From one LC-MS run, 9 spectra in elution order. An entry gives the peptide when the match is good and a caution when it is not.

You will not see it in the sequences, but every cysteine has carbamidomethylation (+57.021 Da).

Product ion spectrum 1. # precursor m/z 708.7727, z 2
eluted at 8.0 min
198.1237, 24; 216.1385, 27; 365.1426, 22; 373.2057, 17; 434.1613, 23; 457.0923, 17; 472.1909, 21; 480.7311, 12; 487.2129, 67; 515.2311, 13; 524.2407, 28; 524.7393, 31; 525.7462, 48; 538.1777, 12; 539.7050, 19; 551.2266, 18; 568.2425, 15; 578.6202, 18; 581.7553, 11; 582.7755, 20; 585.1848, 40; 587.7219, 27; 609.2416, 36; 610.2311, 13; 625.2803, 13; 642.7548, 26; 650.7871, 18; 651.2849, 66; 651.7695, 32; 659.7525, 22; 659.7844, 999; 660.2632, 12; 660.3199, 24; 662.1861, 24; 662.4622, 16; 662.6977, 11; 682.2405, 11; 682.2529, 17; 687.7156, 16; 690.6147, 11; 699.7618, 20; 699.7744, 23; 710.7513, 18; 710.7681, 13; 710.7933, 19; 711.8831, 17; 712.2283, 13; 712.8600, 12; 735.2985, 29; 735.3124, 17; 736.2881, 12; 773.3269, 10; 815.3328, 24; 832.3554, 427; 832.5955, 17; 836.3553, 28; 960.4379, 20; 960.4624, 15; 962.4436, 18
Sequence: S[+79.9663]SDSKPPSCSER
Certainty: moderate
Other possibilities: SS[+79.9663]DSKPPSCSER, very low
Protein match: Rho GTPase-activating protein 26 (ARHGAP26, Q9UNA1)
What each peak is for the first candidate:
ion	m/z
p-H3PO4++	659.78
y7	832.36
b5-H3PO4	487.21
b5	585.18
y9++ isotope	524.74
y9++	524.24
y7-NH3	815.33
p-H2O++	699.77
y4	551.23
y6	735.31
b4	457.09
y8	960.46
y11++	625.28
y9-H2O++	515.23
y8++	480.73
y10++	581.76
b6	682.24

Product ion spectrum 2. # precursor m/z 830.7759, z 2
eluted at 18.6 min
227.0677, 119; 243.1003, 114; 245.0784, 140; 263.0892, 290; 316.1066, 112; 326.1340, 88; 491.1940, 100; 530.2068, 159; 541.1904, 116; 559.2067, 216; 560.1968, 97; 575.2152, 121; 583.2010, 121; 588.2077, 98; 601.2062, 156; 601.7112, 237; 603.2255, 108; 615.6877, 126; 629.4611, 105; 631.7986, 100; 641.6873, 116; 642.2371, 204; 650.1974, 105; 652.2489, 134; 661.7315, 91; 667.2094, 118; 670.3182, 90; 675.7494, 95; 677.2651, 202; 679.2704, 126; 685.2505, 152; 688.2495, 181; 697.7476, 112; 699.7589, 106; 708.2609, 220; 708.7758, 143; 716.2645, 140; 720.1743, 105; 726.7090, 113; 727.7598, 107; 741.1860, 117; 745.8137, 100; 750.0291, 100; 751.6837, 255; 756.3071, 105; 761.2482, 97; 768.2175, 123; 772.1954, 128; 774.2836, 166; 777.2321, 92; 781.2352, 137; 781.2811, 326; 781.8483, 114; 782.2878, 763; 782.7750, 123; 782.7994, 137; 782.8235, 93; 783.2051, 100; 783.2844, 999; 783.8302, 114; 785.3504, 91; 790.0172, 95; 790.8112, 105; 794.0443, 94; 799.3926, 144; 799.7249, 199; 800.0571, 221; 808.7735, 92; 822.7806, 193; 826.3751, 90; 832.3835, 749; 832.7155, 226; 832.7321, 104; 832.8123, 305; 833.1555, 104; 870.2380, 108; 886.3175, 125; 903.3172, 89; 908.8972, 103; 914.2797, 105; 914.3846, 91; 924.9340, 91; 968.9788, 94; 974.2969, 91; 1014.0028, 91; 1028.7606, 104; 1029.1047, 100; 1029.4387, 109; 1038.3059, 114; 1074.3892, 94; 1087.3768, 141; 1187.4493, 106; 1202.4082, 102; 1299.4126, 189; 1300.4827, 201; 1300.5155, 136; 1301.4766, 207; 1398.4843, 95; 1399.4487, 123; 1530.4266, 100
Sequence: GGGSGGGEES[+79.9663]EGEEVDE
Certainty: moderate
What each peak is:
ion	m/z
y2	263.09
b8	559.21
b15-H3PO4 isotope	1301.48
y6	677.27
b15-H3PO4	1300.48
b14	1299.41
b9	688.25
y2-H2O	245.08
b11-H3PO4	886.32
b8-H2O	541.19
y4	491.19
b15	1398.48

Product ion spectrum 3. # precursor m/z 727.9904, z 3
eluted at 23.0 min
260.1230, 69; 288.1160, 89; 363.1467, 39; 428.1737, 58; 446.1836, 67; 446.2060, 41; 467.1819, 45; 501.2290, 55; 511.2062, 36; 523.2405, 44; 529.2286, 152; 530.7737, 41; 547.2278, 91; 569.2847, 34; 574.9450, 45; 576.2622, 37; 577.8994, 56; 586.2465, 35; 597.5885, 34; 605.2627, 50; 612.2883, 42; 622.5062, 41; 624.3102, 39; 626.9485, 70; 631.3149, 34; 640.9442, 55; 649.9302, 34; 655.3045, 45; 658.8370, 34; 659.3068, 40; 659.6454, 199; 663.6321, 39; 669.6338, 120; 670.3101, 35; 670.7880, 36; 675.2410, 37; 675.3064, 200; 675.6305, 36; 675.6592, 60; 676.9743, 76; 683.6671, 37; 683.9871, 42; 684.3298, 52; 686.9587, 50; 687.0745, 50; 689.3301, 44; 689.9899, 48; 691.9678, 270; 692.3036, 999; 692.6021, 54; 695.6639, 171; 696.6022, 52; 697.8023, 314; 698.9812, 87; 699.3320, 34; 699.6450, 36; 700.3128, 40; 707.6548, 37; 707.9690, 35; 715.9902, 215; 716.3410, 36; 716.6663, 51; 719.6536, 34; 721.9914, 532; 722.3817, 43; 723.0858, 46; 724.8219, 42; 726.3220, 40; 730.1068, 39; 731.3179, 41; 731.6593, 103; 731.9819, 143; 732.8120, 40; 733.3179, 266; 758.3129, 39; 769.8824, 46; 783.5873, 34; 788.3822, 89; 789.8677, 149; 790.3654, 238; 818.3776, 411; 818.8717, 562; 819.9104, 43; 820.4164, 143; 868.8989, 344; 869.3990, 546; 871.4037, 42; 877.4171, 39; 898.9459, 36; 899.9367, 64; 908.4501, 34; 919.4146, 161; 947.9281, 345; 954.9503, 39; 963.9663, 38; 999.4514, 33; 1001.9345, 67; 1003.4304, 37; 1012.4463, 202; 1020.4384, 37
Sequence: SAEGTTGLAPAGQTSEES[+79.9663]RPR
Certainty: low
Other possibilities: SAEGTTGLAPAGQTS[+79.9663]EESRPR, very low; SAEGTTGLAPAGQT[+79.9663]SEESRPR, very low
What each peak is for the first candidate:
ion	m/z
y15++ isotope	818.87
y16++ isotope	869.40
p-H2O+++	721.99
y15++	818.38
y18++	947.93
y16++	868.90
y12++	697.80
y13++	733.32
y14++ isotope	790.37
y19++	1012.45
y17++	919.41
b6-H2O	529.23
y14++	789.87
b6	547.23
b9	788.38
b3	288.12
y20+++	698.98
a3	260.12
b5	446.18
b5-H2O	428.17
y13-H3PO4++	684.33
y16-H3PO4++	819.91
y19-H2O++	1003.43
y18-H3PO4++	898.95
b7-H2O	586.25
b8-H2O	699.33

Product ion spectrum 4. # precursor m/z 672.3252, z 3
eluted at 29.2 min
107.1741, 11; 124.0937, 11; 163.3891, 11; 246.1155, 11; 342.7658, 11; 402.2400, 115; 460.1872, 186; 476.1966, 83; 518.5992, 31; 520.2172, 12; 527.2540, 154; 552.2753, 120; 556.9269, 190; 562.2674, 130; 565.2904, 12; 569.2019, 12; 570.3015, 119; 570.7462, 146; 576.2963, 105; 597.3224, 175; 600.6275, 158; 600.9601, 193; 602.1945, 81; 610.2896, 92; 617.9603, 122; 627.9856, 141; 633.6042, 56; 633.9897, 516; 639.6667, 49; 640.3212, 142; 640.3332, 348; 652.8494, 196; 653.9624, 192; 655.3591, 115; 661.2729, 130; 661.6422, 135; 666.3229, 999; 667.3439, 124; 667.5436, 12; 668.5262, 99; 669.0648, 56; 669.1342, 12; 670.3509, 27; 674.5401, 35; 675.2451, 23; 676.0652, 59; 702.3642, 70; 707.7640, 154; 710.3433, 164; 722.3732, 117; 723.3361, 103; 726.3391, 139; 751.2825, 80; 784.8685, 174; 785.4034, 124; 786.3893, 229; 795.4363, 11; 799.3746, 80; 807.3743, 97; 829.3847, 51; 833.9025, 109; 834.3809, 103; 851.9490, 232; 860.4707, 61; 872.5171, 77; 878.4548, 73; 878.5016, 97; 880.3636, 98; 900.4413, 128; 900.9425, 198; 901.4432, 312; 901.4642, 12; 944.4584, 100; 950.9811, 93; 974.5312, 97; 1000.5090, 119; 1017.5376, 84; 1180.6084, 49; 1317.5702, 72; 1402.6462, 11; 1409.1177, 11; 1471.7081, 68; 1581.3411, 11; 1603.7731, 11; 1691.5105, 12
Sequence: QSPTRPPLAS[+79.9663]PTHYAPSK
Certainty: very low
What each peak is:
ion	m/z
p-H2O+++	666.32
y7-NH3	786.39
y16+++ isotope	600.96
y16+++	600.63
y8	900.44
b6	667.34
y7-H2O	785.40
b5-H2O	552.28
b5	570.30
y4	402.24
b15-H2O++	833.90
y13++	723.34
b15-NH3++	834.38
b14++	807.37
b10-H3PO4	1017.54
y6	702.36
b8-NH3	860.47
p-H3PO4+++	639.67
y5	565.29

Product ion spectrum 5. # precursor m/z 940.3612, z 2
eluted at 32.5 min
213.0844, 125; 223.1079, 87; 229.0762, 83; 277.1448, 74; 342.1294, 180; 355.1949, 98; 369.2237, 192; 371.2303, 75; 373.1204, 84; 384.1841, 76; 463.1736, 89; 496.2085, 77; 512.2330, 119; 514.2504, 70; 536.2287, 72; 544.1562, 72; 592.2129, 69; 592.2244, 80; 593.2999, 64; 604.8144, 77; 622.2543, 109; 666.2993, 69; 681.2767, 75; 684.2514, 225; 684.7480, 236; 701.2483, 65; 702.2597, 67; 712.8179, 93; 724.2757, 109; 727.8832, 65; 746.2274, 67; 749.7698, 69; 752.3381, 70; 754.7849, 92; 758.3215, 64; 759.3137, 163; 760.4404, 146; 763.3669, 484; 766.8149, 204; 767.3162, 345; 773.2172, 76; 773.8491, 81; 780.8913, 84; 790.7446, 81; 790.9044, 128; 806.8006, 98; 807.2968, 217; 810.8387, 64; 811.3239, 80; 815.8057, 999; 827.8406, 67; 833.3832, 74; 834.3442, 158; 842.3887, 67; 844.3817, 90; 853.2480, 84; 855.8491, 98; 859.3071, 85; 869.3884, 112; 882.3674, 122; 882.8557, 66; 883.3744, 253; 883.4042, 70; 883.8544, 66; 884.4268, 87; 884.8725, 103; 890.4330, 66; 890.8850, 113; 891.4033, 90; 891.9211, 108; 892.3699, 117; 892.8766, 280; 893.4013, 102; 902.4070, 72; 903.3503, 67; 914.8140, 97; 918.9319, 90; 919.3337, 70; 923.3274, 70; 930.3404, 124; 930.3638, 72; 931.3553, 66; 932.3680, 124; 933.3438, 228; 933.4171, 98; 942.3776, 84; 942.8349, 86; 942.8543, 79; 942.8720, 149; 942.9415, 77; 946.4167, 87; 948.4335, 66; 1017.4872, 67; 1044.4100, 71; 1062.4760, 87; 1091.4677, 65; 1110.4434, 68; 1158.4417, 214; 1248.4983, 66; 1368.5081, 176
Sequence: DPGLEPGPDS[+79.9663]PGGSS[+79.9663]PPR via the M+1 peak
Certainty: low
Other possibilities: DPGLEPGPDS[+79.9663]PGGS[+79.9663]SPPR via the M+1 peak, very low
What each peak is for the first candidate:
ion	m/z
b8	763.37
y13++ isotope	684.75
y13++	684.25
y3	369.22
y8	834.34
b2	213.08
y17++	882.37
b5	512.23
p-H3PO4++	890.89
y17-H3PO4++	833.38
y4	536.23
b7	666.30
p-NH3++	931.36

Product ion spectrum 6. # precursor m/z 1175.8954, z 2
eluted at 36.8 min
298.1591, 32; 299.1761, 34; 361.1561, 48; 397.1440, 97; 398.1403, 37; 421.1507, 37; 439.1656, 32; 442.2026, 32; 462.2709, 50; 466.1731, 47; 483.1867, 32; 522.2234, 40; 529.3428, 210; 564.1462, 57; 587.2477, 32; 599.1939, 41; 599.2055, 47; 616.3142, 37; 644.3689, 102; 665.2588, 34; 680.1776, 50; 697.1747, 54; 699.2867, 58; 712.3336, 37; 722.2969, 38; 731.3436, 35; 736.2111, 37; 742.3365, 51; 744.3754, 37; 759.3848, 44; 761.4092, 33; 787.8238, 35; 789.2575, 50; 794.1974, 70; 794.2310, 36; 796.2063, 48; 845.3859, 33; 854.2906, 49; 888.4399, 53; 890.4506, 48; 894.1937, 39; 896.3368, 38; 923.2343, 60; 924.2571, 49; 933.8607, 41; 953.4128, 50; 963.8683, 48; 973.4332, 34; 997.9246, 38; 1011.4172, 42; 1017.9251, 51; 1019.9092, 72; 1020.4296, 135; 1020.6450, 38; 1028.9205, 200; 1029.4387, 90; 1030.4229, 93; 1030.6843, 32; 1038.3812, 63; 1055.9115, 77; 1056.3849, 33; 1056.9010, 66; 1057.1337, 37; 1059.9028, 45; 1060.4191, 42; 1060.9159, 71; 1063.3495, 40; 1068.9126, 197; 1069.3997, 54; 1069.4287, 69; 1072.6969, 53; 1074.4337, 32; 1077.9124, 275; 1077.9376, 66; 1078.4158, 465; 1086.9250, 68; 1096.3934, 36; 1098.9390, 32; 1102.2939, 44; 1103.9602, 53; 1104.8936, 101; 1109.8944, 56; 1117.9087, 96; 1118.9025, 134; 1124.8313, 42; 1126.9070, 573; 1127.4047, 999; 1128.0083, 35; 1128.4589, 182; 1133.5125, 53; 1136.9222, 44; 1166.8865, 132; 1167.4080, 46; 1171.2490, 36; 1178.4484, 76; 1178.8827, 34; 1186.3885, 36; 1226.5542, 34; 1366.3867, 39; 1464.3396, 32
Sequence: KT[+79.9663]SS[+79.9663]DDES[+79.9663]EEDEDDLLQR
Certainty: very low
Other possibilities: KTS[+79.9663]S[+79.9663]DDES[+79.9663]EEDEDDLLQR, very low
What each peak is for the first candidate:
ion	m/z
p-H3PO4++ isotope	1127.40
p-H3PO4++	1126.91
y4	529.34
p-H2O++	1166.89
y5	644.37
b3	397.14
b6	794.20
b7	923.23
b4	564.15
y7	888.44
b4-H3PO4	466.17
y6	759.38
y13-H3PO4++	787.82
b3-H3PO4	299.18

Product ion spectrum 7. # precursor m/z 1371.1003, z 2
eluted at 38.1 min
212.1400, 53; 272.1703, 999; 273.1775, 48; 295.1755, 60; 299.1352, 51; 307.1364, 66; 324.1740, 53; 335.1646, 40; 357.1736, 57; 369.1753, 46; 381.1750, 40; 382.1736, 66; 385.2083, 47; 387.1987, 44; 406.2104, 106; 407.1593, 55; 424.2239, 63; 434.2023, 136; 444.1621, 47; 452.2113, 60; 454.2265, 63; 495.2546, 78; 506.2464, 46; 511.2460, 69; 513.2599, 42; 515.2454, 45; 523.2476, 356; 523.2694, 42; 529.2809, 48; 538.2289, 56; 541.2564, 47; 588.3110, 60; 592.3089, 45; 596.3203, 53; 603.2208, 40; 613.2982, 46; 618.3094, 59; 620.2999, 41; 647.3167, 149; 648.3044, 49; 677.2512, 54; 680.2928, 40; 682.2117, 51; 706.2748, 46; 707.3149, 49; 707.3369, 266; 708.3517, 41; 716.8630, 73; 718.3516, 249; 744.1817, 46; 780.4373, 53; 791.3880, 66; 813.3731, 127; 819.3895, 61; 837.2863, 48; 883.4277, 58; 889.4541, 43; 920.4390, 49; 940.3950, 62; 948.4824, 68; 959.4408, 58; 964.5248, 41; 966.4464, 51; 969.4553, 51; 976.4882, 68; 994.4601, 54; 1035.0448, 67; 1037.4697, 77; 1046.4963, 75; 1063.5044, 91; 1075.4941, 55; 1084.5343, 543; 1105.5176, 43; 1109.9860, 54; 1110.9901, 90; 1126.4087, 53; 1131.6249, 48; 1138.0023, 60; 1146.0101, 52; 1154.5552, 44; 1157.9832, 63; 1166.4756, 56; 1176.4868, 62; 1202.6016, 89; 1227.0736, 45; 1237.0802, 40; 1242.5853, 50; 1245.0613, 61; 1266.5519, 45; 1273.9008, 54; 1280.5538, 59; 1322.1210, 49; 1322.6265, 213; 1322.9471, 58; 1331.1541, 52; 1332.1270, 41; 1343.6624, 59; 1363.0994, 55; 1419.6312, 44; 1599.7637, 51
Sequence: PGPAEAPSPTASPSGDAS[+79.9663]PPATAPYDPR
Certainty: high
Protein match: Zinc finger CCCH domain-containing protein 4 (ZC3H4, Q9UPT8)
What each peak is:
ion	m/z
y2	272.17
y10	1084.53
b6	523.25
b8	707.34
y6	718.35
y5	647.32
b5-H2O	434.20
b12	1063.50
a6	495.25
b11	976.49
int PSPTA	454.23
y7	819.39
y26-H3PO4++	1245.06
b5	452.21
int SPTA	357.17
y22++	1109.99
y19-H3PO4++	920.44
p-H3PO4++	1322.12
int PSPTAS	541.26
int PAEA	369.18
a7	592.31
y3	387.20
b16	1419.63
b7	620.30

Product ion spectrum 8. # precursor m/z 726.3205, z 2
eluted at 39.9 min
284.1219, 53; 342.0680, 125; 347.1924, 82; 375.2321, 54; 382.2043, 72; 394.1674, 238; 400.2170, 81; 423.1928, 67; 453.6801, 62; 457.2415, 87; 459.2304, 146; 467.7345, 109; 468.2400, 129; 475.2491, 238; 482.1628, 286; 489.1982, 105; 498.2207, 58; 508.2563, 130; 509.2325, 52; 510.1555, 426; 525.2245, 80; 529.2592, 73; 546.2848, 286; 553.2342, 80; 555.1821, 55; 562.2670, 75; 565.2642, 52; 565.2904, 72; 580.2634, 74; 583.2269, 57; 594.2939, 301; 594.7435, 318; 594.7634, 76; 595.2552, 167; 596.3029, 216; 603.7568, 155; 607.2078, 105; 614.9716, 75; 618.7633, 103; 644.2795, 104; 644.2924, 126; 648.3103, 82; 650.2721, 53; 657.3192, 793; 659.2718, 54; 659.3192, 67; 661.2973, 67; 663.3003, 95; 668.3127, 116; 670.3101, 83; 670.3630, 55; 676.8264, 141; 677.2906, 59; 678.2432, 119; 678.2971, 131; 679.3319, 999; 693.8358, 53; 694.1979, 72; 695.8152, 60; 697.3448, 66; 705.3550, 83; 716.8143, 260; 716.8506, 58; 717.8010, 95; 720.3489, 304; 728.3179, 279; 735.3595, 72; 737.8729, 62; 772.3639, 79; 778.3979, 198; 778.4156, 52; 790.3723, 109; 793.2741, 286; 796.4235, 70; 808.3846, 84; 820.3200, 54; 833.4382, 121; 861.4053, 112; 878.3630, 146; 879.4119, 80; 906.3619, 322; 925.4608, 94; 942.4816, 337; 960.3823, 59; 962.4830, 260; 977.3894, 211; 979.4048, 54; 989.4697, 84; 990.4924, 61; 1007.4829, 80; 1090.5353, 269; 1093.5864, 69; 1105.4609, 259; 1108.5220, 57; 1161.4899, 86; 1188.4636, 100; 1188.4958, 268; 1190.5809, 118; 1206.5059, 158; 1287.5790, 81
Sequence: SSS[+79.9663]PAPADIAQTVQ
Certainty: low
Other possibilities: S[+79.9663]SSPAPADIAQTVQ, low; SS[+79.9663]SPAPADIAQTVQ, very low
Protein match: Ras GTPase-activating protein-binding protein 1 (G3BP1, Q13283)
What each peak is for the first candidate:
ion	m/z
b5	510.16
y9	942.48
b9	906.36
a5	482.16
y5	546.28
b8	793.27
b12-H2O	1188.50
b11	1105.46
y4	475.25
int PADIAQ	596.30
b10	977.39
b12	1206.51
a9	878.36
int PADIA	468.24
b3	342.07
b7	678.24
b6	607.21
p-NH3++	717.80
y9-NH3	925.46
y4-H2O	457.24
b9-H3PO4	808.38
y3	347.19
int AQTV	400.22
b13-H2O	1287.58
b11-H3PO4	1007.48
b10-H3PO4	879.41
b7-H3PO4	580.26
y5-NH3	529.26
b12-H3PO4	1108.52
int PAD	284.12
b6-H3PO4	509.23

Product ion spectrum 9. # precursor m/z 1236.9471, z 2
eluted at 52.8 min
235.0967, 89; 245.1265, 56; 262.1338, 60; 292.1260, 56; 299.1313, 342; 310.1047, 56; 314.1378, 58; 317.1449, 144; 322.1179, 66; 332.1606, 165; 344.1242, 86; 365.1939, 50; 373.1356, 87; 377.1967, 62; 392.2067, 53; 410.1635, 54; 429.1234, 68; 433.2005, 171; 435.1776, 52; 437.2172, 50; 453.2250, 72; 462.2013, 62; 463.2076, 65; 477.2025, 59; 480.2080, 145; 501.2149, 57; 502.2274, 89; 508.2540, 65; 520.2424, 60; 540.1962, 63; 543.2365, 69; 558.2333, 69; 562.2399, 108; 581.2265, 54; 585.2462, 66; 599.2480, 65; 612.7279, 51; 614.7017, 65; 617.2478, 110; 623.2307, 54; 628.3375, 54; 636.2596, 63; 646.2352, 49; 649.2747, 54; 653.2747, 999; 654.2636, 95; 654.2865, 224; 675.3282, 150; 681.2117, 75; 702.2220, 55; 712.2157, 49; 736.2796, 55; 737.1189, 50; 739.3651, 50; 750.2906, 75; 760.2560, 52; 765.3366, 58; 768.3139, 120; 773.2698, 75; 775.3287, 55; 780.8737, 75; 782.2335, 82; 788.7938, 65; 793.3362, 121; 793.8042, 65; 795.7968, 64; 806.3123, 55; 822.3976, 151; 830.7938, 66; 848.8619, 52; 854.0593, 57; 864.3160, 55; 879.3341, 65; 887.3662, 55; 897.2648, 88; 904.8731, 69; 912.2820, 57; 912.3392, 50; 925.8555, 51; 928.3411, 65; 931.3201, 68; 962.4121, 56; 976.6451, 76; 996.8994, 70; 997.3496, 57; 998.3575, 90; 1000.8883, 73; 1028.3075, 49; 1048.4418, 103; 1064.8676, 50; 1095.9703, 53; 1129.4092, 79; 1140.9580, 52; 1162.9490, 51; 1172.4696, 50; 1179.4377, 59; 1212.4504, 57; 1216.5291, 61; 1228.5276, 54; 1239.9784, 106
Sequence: TQSYPTDWS[+79.9663]DDESNNPFSSTD
Certainty: low
Other possibilities: TQSYPTDWSDDES[+79.9663]NNPFSSTD, very low
Protein match: Protein kinase C and casein kinase substrate in neurons protein 2 (PACSIN2, Q9UNF0)
What each peak is for the first candidate:
ion	m/z
y6	653.27
b3-H2O	299.13
int PFS	332.16
b4	480.21
b3	317.14
b7	793.34
b9-H3PO4	1048.44
y2	235.10
int PTDWS[+79.9663]D	782.23
y7-NH3	750.29
b4-H2O	462.20
int PFSST	520.24
a7	765.34
y11	1212.45
b7-H2O	775.33

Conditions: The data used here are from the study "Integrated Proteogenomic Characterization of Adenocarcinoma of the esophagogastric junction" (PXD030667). Sample from Homo sapiens. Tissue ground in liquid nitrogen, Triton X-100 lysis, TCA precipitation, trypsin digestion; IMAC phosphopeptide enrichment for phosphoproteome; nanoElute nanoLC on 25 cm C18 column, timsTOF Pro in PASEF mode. Proteins were proteolysed with trypsin.